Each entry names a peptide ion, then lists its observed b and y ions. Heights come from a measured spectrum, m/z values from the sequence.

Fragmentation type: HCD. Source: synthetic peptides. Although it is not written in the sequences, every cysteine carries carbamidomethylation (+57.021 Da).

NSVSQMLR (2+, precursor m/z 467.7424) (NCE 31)
175.119 Th, 19 y1
202.082 Th, 29 b2
288.203 Th, 7 y2
301.151 Th, 12 b3
317.671 Th, 1 y5++
367.205 Th, 1 y6++
388.183 Th, 2 b4
419.243 Th, 13 y3
547.302 Th, 16 y4
634.334 Th, 100 y5
647.282 Th, 1 b6
733.403 Th, 45 y6
820.435 Th, 8 y7

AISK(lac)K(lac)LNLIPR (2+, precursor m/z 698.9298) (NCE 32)
175.119 Th, 53 y1
185.128 Th, 22 b2
272.172 Th, 100 y2
385.256 Th, 28 y3
450.263 Th, 3 b7++
463.295 Th, 5 y7++
472.277 Th, 8 b4
498.340 Th, 6 y4
606.869 Th, 2 y9++
612.383 Th, 28 y5
725.467 Th, 45 y6
785.477 Th, 8 b6
925.583 Th, 38 y7
1012.604 Th, 1 b8
1125.688 Th, 3 b9
1125.699 Th, 3 y8
1212.731 Th, 56 y9

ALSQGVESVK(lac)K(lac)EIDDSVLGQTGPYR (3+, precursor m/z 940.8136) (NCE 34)
175.119 Th, 35 y1
185.128 Th, 16 b2
435.235 Th, 15 y3
457.241 Th, 6 b5
492.257 Th, 28 y4
556.309 Th, 8 b6
593.304 Th, 24 y5
721.363 Th, 12 y6
778.384 Th, 100 y7
871.452 Th, 8 b9
891.468 Th, 80 y8
990.537 Th, 15 y9
1071.568 Th, 9 b10
1077.569 Th, 26 y10
1114.568 Th, 11 b20++
1192.596 Th, 14 y11
1193.603 Th, 11 b22++
1307.623 Th, 41 y12
1420.707 Th, 16 y13
1549.749 Th, 9 y14

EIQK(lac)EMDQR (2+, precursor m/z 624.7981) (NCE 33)
175.119 Th, 19 y1
243.134 Th, 8 b2
303.178 Th, 100 y2
371.193 Th, 5 b3
418.204 Th, 20 y3
439.705 Th, 3 y6++
503.735 Th, 4 y7++
549.245 Th, 35 y4
571.309 Th, 3 b4
678.288 Th, 66 y5
700.351 Th, 1 b5
878.404 Th, 59 y6
1006.462 Th, 34 y7
1119.546 Th, 1 y8

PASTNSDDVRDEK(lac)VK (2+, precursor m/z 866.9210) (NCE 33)
147.113 Th, 41 y1
169.097 Th, 83 b2
246.181 Th, 36 y2
256.129 Th, 48 b3
357.177 Th, 14 b4
446.297 Th, 24 y3
471.220 Th, 12 b5
473.272 Th, 9 y7++
530.785 Th, 5 y8++
558.252 Th, 5 b6
575.340 Th, 32 y4
579.755 Th, 3 b11++
631.815 Th, 6 y10++
644.276 Th, 5 b12++
673.279 Th, 13 b7
688.836 Th, 9 y11++
690.367 Th, 11 y5
739.360 Th, 21 y12++
744.334 Th, 66 b13++
782.876 Th, 81 y13++
788.306 Th, 30 b8
793.868 Th, 21 b14++
818.395 Th, 46 y14++
846.468 Th, 18 y6
887.374 Th, 3 b9
945.536 Th, 100 y7
1043.475 Th, 7 b10
1060.563 Th, 46 y8
1158.502 Th, 31 b11
1175.590 Th, 29 y9
1262.622 Th, 53 y10
1287.545 Th, 41 b12
1376.665 Th, 59 y11
1477.713 Th, 39 y12
1487.661 Th, 29 b13
1564.745 Th, 52 y13
1586.729 Th, 16 b14
1635.782 Th, 25 y14

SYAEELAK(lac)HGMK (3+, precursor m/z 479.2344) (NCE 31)
147.113 Th, 35 y1
236.620 Th, 2 y4++
251.103 Th, 61 b2
278.153 Th, 5 y2
322.140 Th, 7 b3
335.175 Th, 24 y3
372.197 Th, 13 y6++
428.739 Th, 22 y7++
451.182 Th, 2 b4
472.234 Th, 39 y4
493.260 Th, 26 y8++
551.264 Th, 3 b9++
557.782 Th, 32 y9++
580.225 Th, 1 b5
593.300 Th, 100 y10++
645.295 Th, 1 b11++
672.350 Th, 29 y5
674.832 Th, 3 y11++
693.309 Th, 1 b6
743.387 Th, 57 y6
856.471 Th, 29 y7
985.514 Th, 33 y8
1114.556 Th, 5 y9
1185.593 Th, 2 y10

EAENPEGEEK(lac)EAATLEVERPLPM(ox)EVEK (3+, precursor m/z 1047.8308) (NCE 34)
147.113 Th, 36 y1
201.087 Th, 100 b2
276.155 Th, 48 y2
330.130 Th, 79 b3
375.224 Th, 33 y3
444.173 Th, 45 b4
504.266 Th, 22 y4
541.225 Th, 11 b5
670.268 Th, 10 b6
671.855 Th, 16 y11++
748.355 Th, 64 y6
792.919 Th, 12 y13++
843.443 Th, 18 y14++
878.961 Th, 21 y15++
914.480 Th, 40 y16++
958.491 Th, 16 y8
979.001 Th, 56 y17++
1079.059 Th, 40 y18++
1114.593 Th, 14 y9
1143.580 Th, 50 y19++
1236.612 Th, 67 y21++
1243.635 Th, 16 y10
1301.134 Th, 22 y22++
1342.703 Th, 31 y11
1349.660 Th, 61 y23++
1471.746 Th, 36 y12
1584.830 Th, 19 y13
1685.878 Th, 21 y14
1756.915 Th, 20 y15
1827.952 Th, 23 y16

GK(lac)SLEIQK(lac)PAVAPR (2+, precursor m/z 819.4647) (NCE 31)
175.119 Th, 18 y1
258.145 Th, 49 b2
272.172 Th, 25 y2
343.209 Th, 69 y3
345.177 Th, 59 b3
442.277 Th, 5 y4
458.261 Th, 6 b4
469.775 Th, 1 y8++
513.314 Th, 6 y5
587.304 Th, 17 b5
610.367 Th, 100 y6
700.388 Th, 5 b6
732.409 Th, 2 b13++
790.954 Th, 2 y13++
810.483 Th, 56 y7
828.446 Th, 4 b7
938.542 Th, 64 y8
1028.562 Th, 4 b8
1051.626 Th, 58 y9
1125.615 Th, 1 b9
1180.668 Th, 48 y10
1196.652 Th, 2 b10
1293.753 Th, 18 y11
1295.721 Th, 4 b11
1380.785 Th, 26 y12

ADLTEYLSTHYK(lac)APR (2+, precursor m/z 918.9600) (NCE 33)
175.119 Th, 9 y1
187.071 Th, 8 b2
272.172 Th, 22 y2
300.155 Th, 17 b3
343.209 Th, 20 y3
401.203 Th, 14 b4
472.751 Th, 3 y7++
516.267 Th, 5 y8++
530.246 Th, 10 b5
543.325 Th, 20 y4
572.809 Th, 5 y9++
654.341 Th, 9 y10++
693.309 Th, 7 b6
706.388 Th, 34 y5
718.862 Th, 4 y11++
769.386 Th, 6 y12++
806.393 Th, 2 b7
825.928 Th, 3 y13++
843.447 Th, 37 y6
883.441 Th, 1 y14++
893.425 Th, 1 b8
944.495 Th, 34 y7
1031.527 Th, 100 y8
1131.532 Th, 2 b10
1144.611 Th, 64 y9
1294.595 Th, 2 b11
1307.674 Th, 49 y10
1436.717 Th, 29 y11
1494.711 Th, 3 b12
1537.765 Th, 14 y12
1565.748 Th, 2 b13
1650.849 Th, 1 y13

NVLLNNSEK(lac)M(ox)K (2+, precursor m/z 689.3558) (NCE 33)
147.113 Th, 6 y1
214.119 Th, 100 b2
294.148 Th, 16 y2
327.203 Th, 60 b3
440.287 Th, 3 b4
469.716 Th, 2 y7++
494.264 Th, 18 y3
526.258 Th, 2 y8++
582.800 Th, 1 y9++
623.307 Th, 9 y4
710.339 Th, 17 y5
824.382 Th, 20 y6
938.425 Th, 61 y7
1051.509 Th, 52 y8
1084.563 Th, 2 b9
1164.593 Th, 40 y9

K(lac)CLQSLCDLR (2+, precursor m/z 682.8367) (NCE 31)
175.119 Th, 100 y1
288.203 Th, 73 y2
403.230 Th, 8 y3
474.238 Th, 2 b3
689.329 Th, 2 b5
962.443 Th, 1 b7
1190.554 Th, 2 b9

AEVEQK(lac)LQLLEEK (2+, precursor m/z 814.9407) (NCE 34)
147.113 Th, 30 y1
201.087 Th, 100 b2
276.155 Th, 28 y2
300.155 Th, 67 b3
405.198 Th, 25 y3
429.198 Th, 16 b4
518.282 Th, 32 y4
557.257 Th, 6 b5
631.366 Th, 40 y5
757.373 Th, 5 b6
759.425 Th, 29 y6
872.509 Th, 54 y7
1072.625 Th, 39 y8
1111.599 Th, 8 b9
1200.683 Th, 24 y9
1329.726 Th, 37 y10
1428.794 Th, 7 y11

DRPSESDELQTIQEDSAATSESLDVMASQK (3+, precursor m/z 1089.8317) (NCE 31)
147.113 Th, 23 y1
272.135 Th, 32 b2
275.171 Th, 11 y2
362.203 Th, 70 y3
433.241 Th, 78 y4
446.234 Th, 1 y8++
456.220 Th, 1 b4
458.686 Th, 6 b8++
515.228 Th, 20 b9++
564.281 Th, 78 y5
579.257 Th, 18 b10++
585.263 Th, 11 b5
597.787 Th, 2 y11++
629.781 Th, 55 b11++
648.311 Th, 1 y12++
663.349 Th, 45 y6
672.295 Th, 17 b6
719.348 Th, 1 y14++
750.352 Th, 6 b13++
778.376 Th, 51 y7
787.322 Th, 16 b7
814.874 Th, 27 b14++
820.378 Th, 1 y16++
872.387 Th, 6 b15++
884.899 Th, 3 y17++
891.460 Th, 24 y8
915.903 Th, 9 b16++
916.364 Th, 68 b8
948.928 Th, 8 y18++
951.422 Th, 7 b17++
978.492 Th, 70 y9
986.940 Th, 10 b18++
1005.470 Th, 2 y19++
1029.448 Th, 74 b9
1037.464 Th, 2 b19++
1080.980 Th, 17 b20++
1107.535 Th, 43 y10
1145.501 Th, 3 b21++
1157.507 Th, 79 b10
1176.565 Th, 7 y22++
1194.567 Th, 100 y11
1241.087 Th, 1 y23++
1245.559 Th, 2 b23++
1258.555 Th, 44 b11
1295.615 Th, 83 y12
1298.600 Th, 1 y24++
1303.073 Th, 5 b24++
1352.607 Th, 3 b25++
1366.652 Th, 71 y13
1371.639 Th, 70 b12
1437.689 Th, 28 y14
1498.680 Th, 2 y28++
1499.697 Th, 26 b13
1524.721 Th, 12 y15
1628.740 Th, 7 b14
1639.748 Th, 13 y16
1743.767 Th, 5 b15
1768.791 Th, 7 y17
1896.849 Th, 1 y18
1901.836 Th, 5 b17
1972.873 Th, 6 b18

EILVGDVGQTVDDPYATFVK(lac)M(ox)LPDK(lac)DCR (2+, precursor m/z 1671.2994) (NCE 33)
175.119 Th, 20 y1
243.134 Th, 100 b2
356.218 Th, 96 b3
455.286 Th, 30 b4
627.335 Th, 22 b6
726.403 Th, 26 b7